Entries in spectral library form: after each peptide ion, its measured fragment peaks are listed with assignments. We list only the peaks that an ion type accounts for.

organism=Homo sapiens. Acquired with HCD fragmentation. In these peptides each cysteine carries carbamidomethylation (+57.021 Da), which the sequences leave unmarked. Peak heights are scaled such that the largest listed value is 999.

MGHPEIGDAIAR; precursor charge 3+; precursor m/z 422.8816
  mz[110.072]=342 <H immonium>
  mz[157.134]=210 <internal AI-CO>
  mz[158.093]=81 <y(1)-NH3>
  mz[167.093]=131 <internal GH-CO>
  mz[173.056]=78 <internal GD>
  mz[175.119]=452 <y(1)>
  mz[185.129]=80 <internal AI>
  mz[195.088]=315 <internal GH>
  mz[199.108]=115 <internal PE-CO>
  mz[227.103]=232 <internal PE>
  mz[229.130]=186 <y(2)-NH3>
  mz[235.120]=66 <internal HP>
  mz[244.093]=84 <internal GDA>
  mz[246.156]=930 <y(2)>
  mz[276.615]=104 <b(5)++>
  mz[308.118]=60 <b(3)-H2O>
  mz[326.128]=594 <b(3)>
  mz[340.187]=83 <internal PEI>
  mz[342.214]=53 <y(3)-NH3>
  mz[346.152]=77 <internal HPE-H2O>
  mz[359.240]=809 <y(3)>
  mz[364.162]=68 <internal HPE>
  mz[421.183]=102 <internal GHPE>
  mz[430.277]=999 <y(4)>
  mz[471.259]=82 <y(9)++>
  mz[512.235]=146 <internal PEIGD>
  mz[524.230]=137 <a(5)>
  mz[545.305]=504 <y(5)>
  mz[552.224]=647 <b(5)>
  mz[584.318]=92 <y(6)-H2O>
  mz[602.326]=890 <y(6)>
  mz[637.315]=91 <a(6)>
  mz[665.308]=130 <b(6)>
  mz[722.329]=100 <b(7)>
  mz[837.356]=213 <b(8)>
  mz[844.451]=56 <y(8)>
  mz[908.391]=110 <b(9)>
  mz[923.491]=54 <y(9)-H2O>
  mz[941.505]=358 <y(9)>
Confidence: 99%

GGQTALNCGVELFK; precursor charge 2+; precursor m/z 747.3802
  mz[101.072]=832 <Q immonium>
  mz[115.051]=455 <b(2)>
  mz[120.082]=317 <F immonium>
  mz[129.103]=323 <y(1)-H2O>
  mz[130.087]=253 <y(1)-NH3>
  mz[145.098]=128 <internal TA-CO>
  mz[147.114]=603 <y(1)>
  mz[157.098]=102 <internal GV>
  mz[173.093]=230 <internal TA>
  mz[186.088]=206 <internal GQ>
  mz[212.104]=258 <internal QT-H2O>
  mz[215.115]=160 <a(3)>
  mz[230.115]=151 <internal QT>
  mz[243.110]=732 <b(3)>
  mz[269.126]=421 <internal GQT-H2O>
  mz[275.082]=111 <internal NC>
  mz[287.136]=117 <internal GQT>
  mz[294.183]=710 <y(2)>
  mz[317.129]=110 <internal CGV>
  mz[326.147]=352 <b(4)-H2O>
  mz[344.159]=359 <b(4)>
  mz[397.185]=513 <b(5)-H2O>
  mz[398.170]=160 <b(5)-NH3>
  mz[407.268]=364 <y(3)>
  mz[415.196]=371 <b(5)>
  mz[510.271]=202 <b(6)-H2O>
  mz[518.303]=117 <y(4)-H2O>
  mz[528.283]=124 <b(6)>
  mz[536.311]=516 <y(4)>
  mz[692.402]=421 <y(6)>
  mz[852.434]=506 <y(7)>
  mz[949.448]=97 <y(8)-NH3>
  mz[966.476]=999 <y(8)>
  mz[1079.561]=886 <y(9)>
  mz[1150.598]=466 <y(10)>
  mz[1251.647]=256 <y(11)>
Confidence: 99%

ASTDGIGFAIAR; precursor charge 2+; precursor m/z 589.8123
  mz[120.081]=162 <F immonium>
  mz[131.082]=78 <a(2)>
  mz[159.077]=100 <b(2)>
  mz[171.077]=72 <internal ST-H2O>
  mz[175.119]=121 <y(1)>
  mz[189.087]=43 <internal ST>
  mz[199.072]=30 <internal TD-H2O>
  mz[217.082]=64 <internal TD>
  mz[242.114]=79 <b(3)-H2O>
  mz[246.156]=65 <y(2)>
  mz[256.093]=66 <internal TDG-H2O>
  mz[274.104]=114 <internal TDG>
  mz[276.135]=33 <internal GFA>
  mz[286.141]=32 <internal DGI>
  mz[357.141]=28 <b(4)-H2O>
  mz[359.241]=50 <y(3)>
  mz[414.162]=35 <b(5)-H2O>
  mz[430.278]=119 <y(4)>
  mz[432.173]=34 <b(5)>
  mz[501.772]=48 <y(10)-H2O++>
  mz[577.346]=153 <y(5)>
  mz[634.368]=999 <y(6)>
  mz[747.455]=146 <y(7)>
  mz[804.473]=348 <y(8)>
  mz[919.500]=234 <y(9)>
  mz[1020.548]=99 <y(10)>
Confidence: 99%

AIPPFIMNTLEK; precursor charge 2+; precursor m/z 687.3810
  mz[120.082]=23 <F immonium>
  mz[129.103]=34 <y(1)-H2O>
  mz[130.087]=22 <y(1)-NH3>
  mz[147.114]=45 <y(1)>
  mz[157.134]=50 <a(2)>
  mz[185.130]=22 <b(2)>
  mz[215.140]=23 <internal TL>
  mz[217.135]=23 <internal PF-CO>
  mz[243.135]=16 <internal LE>
  mz[245.129]=30 <internal PF>
  mz[258.146]=27 <y(2)-H2O>
  mz[276.157]=30 <y(2)>
  mz[342.182]=17 <internal PPF>
  mz[455.269]=19 <internal IPPF>
  mz[546.794]=136 <y(9)++>
  mz[586.317]=27 <y(5)-H2O>
  mz[595.321]=999 <y(10)++>
  mz[604.335]=18 <y(5)>
  mz[735.372]=54 <y(6)>
  mz[848.459]=60 <y(7)>
  mz[995.525]=45 <y(8)>
  mz[1092.582]=111 <y(9)>
  mz[1189.637]=51 <y(10)>
Confidence: 99%

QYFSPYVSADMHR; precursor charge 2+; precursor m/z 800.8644
  mz[120.081]=302 <F immonium>
  mz[136.076]=101 <Y immonium>
  mz[175.119]=313 <y(1)>
  mz[207.113]=73 <internal FS-CO>
  mz[217.097]=23 <internal FS-H2O>
  mz[233.129]=114 <internal PY-CO>
  mz[235.108]=31 <internal FS>
  mz[261.123]=106 <internal PY>
  mz[264.135]=362 <a(2)>
  mz[274.119]=209 <b(2)-H2O>
  mz[275.099]=18 <b(2)-NH3>
  mz[292.130]=259 <b(2)>
  mz[312.177]=32 <y(2)>
  mz[348.157]=25 <internal SPY>
  mz[360.193]=42 <internal PYV>
  mz[398.168]=18 <internal YFS>
  mz[421.184]=62 <b(3)-H2O>
  mz[422.173]=94 <b(3)-NH3>
  mz[439.198]=214 <b(3)>
  mz[443.220]=236 <y(3)>
  mz[508.220]=96 <b(4)-H2O>
  mz[509.209]=103 <b(4)-NH3>
  mz[526.228]=19 <b(4)>
  mz[538.253]=190 <y(9)++>
  mz[558.247]=66 <y(4)>
  mz[581.768]=68 <y(10)++>
  mz[629.282]=98 <y(5)>
  mz[716.314]=523 <y(6)>
  mz[791.856]=226 <p-H2O++>
  mz[815.382]=291 <y(7)>
  mz[978.449]=118 <y(8)>
  mz[1058.468]=25 <y(9)-NH3>
  mz[1075.499]=999 <y(9)>
  mz[1162.535]=424 <y(10)>
  mz[1291.601]=28 <y(11)-H2O>
  mz[1309.599]=336 <y(11)>
Confidence: 99%